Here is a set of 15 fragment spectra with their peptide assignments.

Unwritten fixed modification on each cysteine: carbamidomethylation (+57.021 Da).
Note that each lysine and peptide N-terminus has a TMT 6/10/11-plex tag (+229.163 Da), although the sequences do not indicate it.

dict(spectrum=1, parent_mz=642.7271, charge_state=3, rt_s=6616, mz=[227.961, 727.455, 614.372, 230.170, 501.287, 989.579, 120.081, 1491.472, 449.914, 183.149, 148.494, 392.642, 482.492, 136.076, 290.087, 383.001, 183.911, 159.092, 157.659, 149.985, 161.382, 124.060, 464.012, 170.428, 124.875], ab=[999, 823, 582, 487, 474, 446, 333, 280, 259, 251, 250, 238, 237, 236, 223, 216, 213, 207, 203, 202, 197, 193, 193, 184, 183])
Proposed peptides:
#1 AEALLPLPLSIFGSLR - probable, 90%
Fragment annotation: imm. F 120.081, tag ion 230.170, b3+ 501.287, b4+ 614.372, b5+ 727.455, y9+ 989.579

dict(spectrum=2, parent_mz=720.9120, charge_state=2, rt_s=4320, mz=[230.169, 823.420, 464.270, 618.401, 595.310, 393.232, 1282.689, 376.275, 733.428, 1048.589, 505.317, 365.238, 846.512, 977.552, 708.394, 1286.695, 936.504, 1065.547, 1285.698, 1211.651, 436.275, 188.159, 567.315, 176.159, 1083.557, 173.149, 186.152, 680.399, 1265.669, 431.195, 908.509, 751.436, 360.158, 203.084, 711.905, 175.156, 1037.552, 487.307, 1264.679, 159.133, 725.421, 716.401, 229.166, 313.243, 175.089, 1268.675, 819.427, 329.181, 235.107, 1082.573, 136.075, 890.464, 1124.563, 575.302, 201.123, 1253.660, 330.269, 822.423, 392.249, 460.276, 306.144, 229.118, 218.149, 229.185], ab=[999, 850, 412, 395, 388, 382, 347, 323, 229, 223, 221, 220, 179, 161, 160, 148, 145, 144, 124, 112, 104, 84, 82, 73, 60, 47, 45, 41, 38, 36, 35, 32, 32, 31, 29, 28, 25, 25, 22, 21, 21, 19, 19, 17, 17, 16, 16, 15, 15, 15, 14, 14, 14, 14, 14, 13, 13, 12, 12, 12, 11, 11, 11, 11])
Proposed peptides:
#1 YAMLDIEK - confident, 99%
Fragment annotation: imm. Y 136.075, internal-AM-CO 175.089, internal-LD-CO 201.123, internal-AM 203.084, internal-LD 229.118, tag ion 230.169, internal-MLD 360.158, a1+ 365.238, y1+ 376.275, b1+ 393.232, internal-AMLD 431.195, a2+ 436.275, b2+ 464.270, y2-H2O+ 487.307, y2+ 505.317, a3+ 567.315, b3+ 595.310, y3+ 618.401, a4+ 680.399, b4+ 708.394, precursor-H2O++ 711.905, y4-NH3+ 716.401, y4+ 733.428, b5+ 823.420, y5+ 846.512, a6+ 908.509, b6+ 936.504, y6+ 977.552, a7+ 1037.552, y7+ 1048.589, b7+ 1065.547

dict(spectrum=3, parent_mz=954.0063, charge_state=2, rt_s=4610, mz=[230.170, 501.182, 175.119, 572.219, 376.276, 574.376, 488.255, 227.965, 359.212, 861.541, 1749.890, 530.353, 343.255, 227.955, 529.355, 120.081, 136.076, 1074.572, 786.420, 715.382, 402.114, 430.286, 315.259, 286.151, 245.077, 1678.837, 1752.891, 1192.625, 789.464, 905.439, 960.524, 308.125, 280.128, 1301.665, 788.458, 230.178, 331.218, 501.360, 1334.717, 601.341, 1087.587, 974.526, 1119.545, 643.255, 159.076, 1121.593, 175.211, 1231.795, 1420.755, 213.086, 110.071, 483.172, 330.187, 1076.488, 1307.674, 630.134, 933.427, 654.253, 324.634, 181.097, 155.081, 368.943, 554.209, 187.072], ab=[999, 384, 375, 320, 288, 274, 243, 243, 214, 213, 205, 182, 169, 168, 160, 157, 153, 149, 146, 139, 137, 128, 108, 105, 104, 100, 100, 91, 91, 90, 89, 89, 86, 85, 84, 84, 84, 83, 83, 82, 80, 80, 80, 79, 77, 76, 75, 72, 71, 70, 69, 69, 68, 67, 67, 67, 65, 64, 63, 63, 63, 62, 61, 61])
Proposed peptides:
#1 EELNAFGETVATLQR - confident, 99%
Fragment annotation: imm. F 120.081, y1+ 175.119, tag ion 230.170, y2-NH3+ 286.151, a1+ 331.218, b1+ 359.212, b2+ 488.255, b3+ 601.341, b4+ 715.382, b5+ 786.420, y7+ 788.458, y9+ 974.526, b8+ 1119.545, y10+ 1121.593, y11+ 1192.625, b10-H2O+ 1301.665

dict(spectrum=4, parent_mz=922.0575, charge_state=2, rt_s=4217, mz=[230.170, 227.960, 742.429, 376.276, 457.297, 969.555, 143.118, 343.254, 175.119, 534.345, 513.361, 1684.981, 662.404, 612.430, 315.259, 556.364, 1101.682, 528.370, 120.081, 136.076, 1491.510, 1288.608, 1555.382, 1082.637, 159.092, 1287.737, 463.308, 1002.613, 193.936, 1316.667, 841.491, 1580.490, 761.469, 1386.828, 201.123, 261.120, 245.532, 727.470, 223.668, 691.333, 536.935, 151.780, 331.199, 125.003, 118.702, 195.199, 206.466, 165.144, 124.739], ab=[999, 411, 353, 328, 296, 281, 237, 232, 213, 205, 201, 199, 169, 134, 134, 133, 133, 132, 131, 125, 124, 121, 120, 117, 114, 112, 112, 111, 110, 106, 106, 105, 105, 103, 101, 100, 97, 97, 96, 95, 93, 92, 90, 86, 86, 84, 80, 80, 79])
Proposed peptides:
#1 LNVGEVQLVQASK - confident, 99%
Fragment annotation: tag ion 230.170, a1+ 315.259, b1+ 343.254, y1+ 376.276, b2+ 457.297, y2+ 463.308, a3+ 528.370, y3+ 534.345, b3+ 556.364, y4+ 662.404, b5+ 742.429, y5+ 761.469, b6+ 841.491, b7+ 969.555, y7+ 1002.613, b8+ 1082.637, y8+ 1101.682, y10+ 1287.737, y11+ 1386.828

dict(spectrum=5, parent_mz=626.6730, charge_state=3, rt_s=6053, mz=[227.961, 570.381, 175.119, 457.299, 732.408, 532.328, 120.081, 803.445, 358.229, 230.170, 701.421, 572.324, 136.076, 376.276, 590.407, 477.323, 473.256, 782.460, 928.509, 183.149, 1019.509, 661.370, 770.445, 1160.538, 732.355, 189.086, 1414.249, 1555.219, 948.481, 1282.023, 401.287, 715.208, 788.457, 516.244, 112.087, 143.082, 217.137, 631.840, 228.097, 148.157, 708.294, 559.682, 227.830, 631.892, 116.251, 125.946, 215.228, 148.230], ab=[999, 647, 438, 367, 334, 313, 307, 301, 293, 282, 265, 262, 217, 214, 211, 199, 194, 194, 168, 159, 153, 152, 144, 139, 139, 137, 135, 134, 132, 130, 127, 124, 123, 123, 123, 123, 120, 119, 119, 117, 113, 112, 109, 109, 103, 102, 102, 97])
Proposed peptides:
#1 QVLMSASEAAEMILR - confident, 99%
Fragment annotation: imm. R-NH3 112.087, y1+ 175.119, tag ion 230.170, b1+ 358.229, y3+ 401.287, b2+ 457.299, y4+ 532.328, b3+ 570.381, y5+ 661.370, b4+ 701.421, y6+ 732.408, b5-H2O+ 770.445, b5+ 788.457, y7+ 803.445, b7-H2O+ 928.509

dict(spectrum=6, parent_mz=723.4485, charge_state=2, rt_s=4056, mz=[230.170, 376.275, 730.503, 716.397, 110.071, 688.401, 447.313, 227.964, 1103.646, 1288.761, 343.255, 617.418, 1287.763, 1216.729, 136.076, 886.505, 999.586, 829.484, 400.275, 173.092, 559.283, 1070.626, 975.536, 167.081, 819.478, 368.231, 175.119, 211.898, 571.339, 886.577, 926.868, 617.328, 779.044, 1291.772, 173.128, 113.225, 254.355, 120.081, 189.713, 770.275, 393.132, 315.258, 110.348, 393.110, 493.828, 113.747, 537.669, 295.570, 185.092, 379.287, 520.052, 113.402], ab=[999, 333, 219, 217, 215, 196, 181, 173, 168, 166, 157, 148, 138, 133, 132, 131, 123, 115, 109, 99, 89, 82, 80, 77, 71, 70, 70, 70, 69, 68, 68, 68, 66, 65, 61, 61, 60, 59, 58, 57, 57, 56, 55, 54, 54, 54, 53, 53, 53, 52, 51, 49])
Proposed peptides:
#1 IGCGVIGIAK - confident, 99%
Fragment annotation: tag ion 230.170, a1+ 315.258, b1+ 343.255, y1+ 376.275, b2+ 400.275, y2+ 447.313, b4+ 617.328, y4+ 617.418, a5+ 688.401, b5+ 716.397, y5+ 730.503, b6+ 829.484, b7+ 886.505, b8+ 999.586, b9+ 1070.626, y9+ 1103.646

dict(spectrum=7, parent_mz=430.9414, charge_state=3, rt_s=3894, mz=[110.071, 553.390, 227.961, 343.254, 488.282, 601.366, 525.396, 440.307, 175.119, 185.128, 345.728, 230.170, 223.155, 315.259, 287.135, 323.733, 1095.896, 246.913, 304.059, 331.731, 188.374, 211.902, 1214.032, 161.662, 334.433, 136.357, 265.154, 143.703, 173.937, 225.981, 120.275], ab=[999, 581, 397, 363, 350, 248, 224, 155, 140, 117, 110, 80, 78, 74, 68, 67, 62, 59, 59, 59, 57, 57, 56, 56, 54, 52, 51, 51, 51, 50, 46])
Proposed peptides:
#1 LPLHIAIER - confident, 99%
Fragment annotation: imm. H 110.071, y1+ 175.119, internal-IA 185.128, tag ion 230.170, y2-NH3+ 287.135, a1+ 315.259, b1+ 343.254, b4++ 345.728, b2+ 440.307, y4+ 488.282, a3+ 525.396, b3+ 553.390, y5+ 601.366

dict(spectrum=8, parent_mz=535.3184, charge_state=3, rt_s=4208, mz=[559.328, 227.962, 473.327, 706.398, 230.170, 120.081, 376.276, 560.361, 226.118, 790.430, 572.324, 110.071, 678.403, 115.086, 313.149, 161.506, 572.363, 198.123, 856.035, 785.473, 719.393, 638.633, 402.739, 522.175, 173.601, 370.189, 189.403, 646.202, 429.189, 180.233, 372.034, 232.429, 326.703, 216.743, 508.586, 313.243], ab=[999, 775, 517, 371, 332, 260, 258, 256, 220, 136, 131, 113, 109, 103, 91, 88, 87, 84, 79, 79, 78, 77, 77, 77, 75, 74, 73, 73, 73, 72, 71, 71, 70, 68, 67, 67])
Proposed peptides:
#1 TLDFIPQSPK - confident, 99%
Fragment annotation: imm. F 120.081, internal-PQ-CO 198.123, internal-PQ 226.118, tag ion 230.170, internal-PQS 313.149, y1+ 376.276, y2+ 473.327, b3+ 559.328, y3+ 560.361, a4+ 678.403, b4+ 706.398, y5+ 785.473

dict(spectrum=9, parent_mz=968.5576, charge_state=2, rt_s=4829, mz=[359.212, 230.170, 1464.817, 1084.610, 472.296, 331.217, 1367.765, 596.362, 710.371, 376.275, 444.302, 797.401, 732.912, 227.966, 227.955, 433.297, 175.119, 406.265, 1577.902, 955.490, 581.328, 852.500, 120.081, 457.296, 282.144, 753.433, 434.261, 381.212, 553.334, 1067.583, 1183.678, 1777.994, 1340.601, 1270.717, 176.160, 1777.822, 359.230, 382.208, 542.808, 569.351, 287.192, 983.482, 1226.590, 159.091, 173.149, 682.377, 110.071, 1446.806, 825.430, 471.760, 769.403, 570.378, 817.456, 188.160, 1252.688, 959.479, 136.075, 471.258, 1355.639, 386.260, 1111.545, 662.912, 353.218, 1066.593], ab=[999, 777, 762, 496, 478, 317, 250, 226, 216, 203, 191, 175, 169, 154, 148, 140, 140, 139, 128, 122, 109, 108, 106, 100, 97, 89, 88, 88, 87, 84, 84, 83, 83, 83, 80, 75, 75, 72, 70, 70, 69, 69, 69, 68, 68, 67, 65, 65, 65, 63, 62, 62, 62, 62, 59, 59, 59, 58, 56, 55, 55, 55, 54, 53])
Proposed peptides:
#1 ELPPSVPGINSLLGTGR - confident, 99%
Fragment annotation: y1+ 175.119, tag ion 230.170, internal-PPS 282.144, a1+ 331.217, b1+ 359.212, internal-PPSV 381.212, internal-PGIN 382.208, a2+ 444.302, b2+ 472.296, y11++ 542.808, b3+ 569.351, y15++ 732.912, b5+ 753.433, y8+ 817.456, b6+ 852.500, y11-H2O+ 1066.593, y11-NH3+ 1067.583, y11+ 1084.610, y12+ 1183.678, y13+ 1270.717, y14+ 1367.765, y15-H2O+ 1446.806, y15+ 1464.817, y16+ 1577.902

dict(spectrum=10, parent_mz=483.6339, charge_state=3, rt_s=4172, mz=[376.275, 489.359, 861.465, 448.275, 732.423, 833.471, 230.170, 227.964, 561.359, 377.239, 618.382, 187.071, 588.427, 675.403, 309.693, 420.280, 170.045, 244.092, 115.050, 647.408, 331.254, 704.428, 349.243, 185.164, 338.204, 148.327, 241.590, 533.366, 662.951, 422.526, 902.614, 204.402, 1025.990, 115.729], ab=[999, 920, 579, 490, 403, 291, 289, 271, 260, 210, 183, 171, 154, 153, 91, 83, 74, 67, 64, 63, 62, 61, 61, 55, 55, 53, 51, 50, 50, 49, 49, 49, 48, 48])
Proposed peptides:
#1 FALGGGEVIK - confident, 99%
Fragment annotation: internal-GG 115.050, internal-GE 187.071, tag ion 230.170, internal-GGE 244.092, a1+ 349.243, y1+ 376.275, b1+ 377.239, a2+ 420.280, b2+ 448.275, y2+ 489.359, a3+ 533.366, b3+ 561.359, y3+ 588.427, b4+ 618.382, a5+ 647.408, b5+ 675.403, a6+ 704.428, b6+ 732.423, a7+ 833.471, b7+ 861.465

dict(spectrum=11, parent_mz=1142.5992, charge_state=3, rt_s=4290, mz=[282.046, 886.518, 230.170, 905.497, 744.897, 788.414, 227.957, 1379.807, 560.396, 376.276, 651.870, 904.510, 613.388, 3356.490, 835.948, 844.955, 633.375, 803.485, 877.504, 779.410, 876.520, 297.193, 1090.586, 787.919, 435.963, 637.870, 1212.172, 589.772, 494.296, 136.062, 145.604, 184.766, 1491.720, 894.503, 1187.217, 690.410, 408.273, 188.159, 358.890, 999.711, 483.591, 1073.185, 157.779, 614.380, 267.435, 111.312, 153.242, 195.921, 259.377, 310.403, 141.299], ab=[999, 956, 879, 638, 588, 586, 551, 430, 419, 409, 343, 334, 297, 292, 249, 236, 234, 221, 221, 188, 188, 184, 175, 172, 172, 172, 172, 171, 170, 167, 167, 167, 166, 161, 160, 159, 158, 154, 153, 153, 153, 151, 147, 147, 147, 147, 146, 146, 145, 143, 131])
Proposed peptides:
#1 IKDMNNQADSLVESGQFDTAGIQEK - probable, 90%
Fragment annotation: tag ion 230.170, y1+ 376.276, b3++ 408.273, y3+ 633.375, b7++ 651.870, b9++ 744.897, b10-H2O++ 779.410, b10++ 788.414, y5+ 803.485, b11-H2O++ 835.948, b11++ 844.955, y8+ 1090.586

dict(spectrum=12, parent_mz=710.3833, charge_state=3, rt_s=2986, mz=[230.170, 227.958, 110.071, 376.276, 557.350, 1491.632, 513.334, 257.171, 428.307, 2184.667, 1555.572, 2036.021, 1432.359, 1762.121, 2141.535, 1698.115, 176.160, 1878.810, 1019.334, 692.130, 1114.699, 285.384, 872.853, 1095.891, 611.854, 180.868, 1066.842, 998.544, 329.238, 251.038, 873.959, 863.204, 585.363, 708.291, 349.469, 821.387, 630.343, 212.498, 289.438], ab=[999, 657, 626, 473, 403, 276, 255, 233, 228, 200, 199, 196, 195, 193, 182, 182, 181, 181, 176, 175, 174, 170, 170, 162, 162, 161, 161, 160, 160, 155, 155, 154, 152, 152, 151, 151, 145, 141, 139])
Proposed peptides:
#1 VVEPNTEATGM[Oxidation]ELHK - probable, 90%
Fragment annotation: imm. H 110.071, tag ion 230.170, y2++ 257.171, b1+ 329.238, y1+ 376.276, b2+ 428.307, y2+ 513.334, b3+ 557.350, b7+ 998.544

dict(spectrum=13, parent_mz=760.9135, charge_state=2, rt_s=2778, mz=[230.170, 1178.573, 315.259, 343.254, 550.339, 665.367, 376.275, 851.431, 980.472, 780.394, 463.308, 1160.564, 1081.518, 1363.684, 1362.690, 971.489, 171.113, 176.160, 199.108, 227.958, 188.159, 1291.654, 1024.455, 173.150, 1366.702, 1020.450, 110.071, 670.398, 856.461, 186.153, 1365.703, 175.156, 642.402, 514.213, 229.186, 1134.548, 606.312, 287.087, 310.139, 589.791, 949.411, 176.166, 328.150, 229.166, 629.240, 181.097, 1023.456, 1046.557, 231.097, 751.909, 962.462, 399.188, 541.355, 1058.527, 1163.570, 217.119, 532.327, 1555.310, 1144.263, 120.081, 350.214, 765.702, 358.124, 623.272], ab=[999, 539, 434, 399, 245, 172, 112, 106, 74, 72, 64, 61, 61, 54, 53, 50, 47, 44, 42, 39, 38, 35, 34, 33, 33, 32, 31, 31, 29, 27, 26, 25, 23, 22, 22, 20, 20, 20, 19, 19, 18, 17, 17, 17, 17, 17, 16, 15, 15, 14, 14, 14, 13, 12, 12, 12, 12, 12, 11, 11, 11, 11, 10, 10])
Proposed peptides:
#1 IPTEADDSSK - confident, 99%
Fragment annotation: internal-PT-CO 171.113, internal-PT-H2O 181.097, internal-PT 199.108, tag ion 230.170, internal-TE 231.097, internal-PTE-H2O 310.139, a1+ 315.259, internal-PTE 328.150, b1+ 343.254, y1+ 376.275, internal-PTEA 399.188, y2+ 463.308, internal-PTEAD 514.213, y3-H2O+ 532.327, b3+ 541.355, y3+ 550.339, y9++ 589.791, internal-PTEADD 629.240, a4+ 642.402, y4+ 665.367, b4+ 670.398, precursor-H2O++ 751.909, y5+ 780.394, y6+ 851.431, b6+ 856.461, y7-H2O+ 962.462, b7+ 971.489, y7+ 980.472, b8+ 1058.527, y8+ 1081.518, y9-H2O+ 1160.564, y9+ 1178.573

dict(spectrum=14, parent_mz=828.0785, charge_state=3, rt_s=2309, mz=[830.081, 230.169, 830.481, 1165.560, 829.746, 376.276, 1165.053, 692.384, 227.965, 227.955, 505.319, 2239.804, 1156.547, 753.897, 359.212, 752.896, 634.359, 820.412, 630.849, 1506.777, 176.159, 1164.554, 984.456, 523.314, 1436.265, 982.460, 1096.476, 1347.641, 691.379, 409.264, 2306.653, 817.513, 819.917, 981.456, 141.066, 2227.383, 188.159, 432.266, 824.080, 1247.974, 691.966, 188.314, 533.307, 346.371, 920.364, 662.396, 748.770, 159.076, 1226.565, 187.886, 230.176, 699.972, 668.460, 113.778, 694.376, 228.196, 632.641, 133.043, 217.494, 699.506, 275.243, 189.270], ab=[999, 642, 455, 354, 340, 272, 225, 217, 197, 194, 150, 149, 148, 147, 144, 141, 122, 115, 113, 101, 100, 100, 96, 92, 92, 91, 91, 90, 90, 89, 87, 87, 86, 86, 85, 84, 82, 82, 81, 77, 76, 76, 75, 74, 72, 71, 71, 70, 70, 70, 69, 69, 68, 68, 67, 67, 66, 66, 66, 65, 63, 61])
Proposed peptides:
#1 ETKPESEQDCEGEEK - probable, 90%
Fragment annotation: imm. C(cam) 133.043, tag ion 230.169, b1+ 359.212, y1+ 376.276, b3++ 409.264, a2+ 432.266, y2+ 505.319, y3+ 634.359, y4+ 691.379, b8++ 694.376, b3+ 817.513, y5+ 820.412

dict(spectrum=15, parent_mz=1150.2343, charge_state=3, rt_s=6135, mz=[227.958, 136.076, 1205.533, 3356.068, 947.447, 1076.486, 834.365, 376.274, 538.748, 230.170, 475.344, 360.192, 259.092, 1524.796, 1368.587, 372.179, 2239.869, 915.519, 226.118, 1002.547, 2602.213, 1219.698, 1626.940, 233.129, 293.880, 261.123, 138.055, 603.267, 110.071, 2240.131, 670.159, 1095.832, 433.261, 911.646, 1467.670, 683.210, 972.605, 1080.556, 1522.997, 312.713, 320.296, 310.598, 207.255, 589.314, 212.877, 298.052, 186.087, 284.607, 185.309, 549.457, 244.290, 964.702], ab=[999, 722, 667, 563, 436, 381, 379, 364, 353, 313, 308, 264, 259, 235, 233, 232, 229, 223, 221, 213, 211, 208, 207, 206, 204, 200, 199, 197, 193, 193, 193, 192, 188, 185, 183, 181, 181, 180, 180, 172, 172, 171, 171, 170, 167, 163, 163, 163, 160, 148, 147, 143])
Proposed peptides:
#1 GSNECGIEEYVLASWPYVYSYYNVK - probable, 90%
Fragment annotation: imm. Y 136.076, tag ion 230.170, internal-PYV 360.192, internal-IEE 372.179, y1+ 376.274, y2+ 475.344, b6+ 834.365, y5+ 915.519, b7+ 947.447, y6+ 1002.547, b8+ 1076.486, b9+ 1205.533, b10+ 1368.587, b11+ 1467.670, y10+ 1524.796

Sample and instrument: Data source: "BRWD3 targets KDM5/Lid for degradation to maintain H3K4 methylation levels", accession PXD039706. Sample organism: Drosophila melanogaster. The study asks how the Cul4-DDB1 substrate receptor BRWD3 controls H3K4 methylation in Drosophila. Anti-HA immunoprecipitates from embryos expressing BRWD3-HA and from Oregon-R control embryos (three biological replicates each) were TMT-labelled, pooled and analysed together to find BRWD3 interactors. Sample details: material: embryos; time: 18-24 h after egg laying; extract: anti-HA immunoprecipitation; mixed conditions: BRWD3-HA IP and Oregon-R control IP, 3 replicates each. Protease: trypsin. MS2 spectra: HCD, acquired on Orbitrap Fusion.